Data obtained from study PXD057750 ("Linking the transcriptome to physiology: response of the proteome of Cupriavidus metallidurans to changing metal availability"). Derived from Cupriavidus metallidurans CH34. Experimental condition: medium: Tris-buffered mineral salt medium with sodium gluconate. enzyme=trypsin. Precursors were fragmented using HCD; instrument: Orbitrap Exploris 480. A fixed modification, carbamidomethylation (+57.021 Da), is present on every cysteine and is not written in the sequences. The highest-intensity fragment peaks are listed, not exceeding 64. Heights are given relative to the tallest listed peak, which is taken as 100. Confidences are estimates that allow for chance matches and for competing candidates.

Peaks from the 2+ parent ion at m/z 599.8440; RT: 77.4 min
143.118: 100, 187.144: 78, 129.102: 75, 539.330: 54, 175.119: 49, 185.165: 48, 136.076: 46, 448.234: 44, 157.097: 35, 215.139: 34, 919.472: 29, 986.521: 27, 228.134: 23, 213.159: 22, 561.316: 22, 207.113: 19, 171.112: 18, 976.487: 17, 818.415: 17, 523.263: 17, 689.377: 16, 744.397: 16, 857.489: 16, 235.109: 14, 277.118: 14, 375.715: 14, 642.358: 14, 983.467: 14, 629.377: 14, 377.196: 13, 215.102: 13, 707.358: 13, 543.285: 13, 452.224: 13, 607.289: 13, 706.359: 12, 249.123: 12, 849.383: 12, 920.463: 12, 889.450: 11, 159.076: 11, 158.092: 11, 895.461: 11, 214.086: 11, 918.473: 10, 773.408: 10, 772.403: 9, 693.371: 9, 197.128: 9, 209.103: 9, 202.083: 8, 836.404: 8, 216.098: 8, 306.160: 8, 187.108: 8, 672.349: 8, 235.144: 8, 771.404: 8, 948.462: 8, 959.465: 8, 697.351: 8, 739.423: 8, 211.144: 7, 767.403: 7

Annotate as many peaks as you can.
y1+ 175.119
y6+ 629.377
y7+ 744.397
y8+ 857.489
y9+ 986.521
b2+ 213.159
y1-NH3+ 158.092
a2+ 185.165

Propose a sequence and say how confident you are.
IVELDAAQLAR
Estimated confidence: very strong, 99%

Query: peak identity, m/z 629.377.
m/z 629.377 is identified as y6+, representing the last 6 residues (AAQLAR), charge 1+.

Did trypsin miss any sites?
None present.

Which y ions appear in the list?
y1, y6, y7, y8 and y9.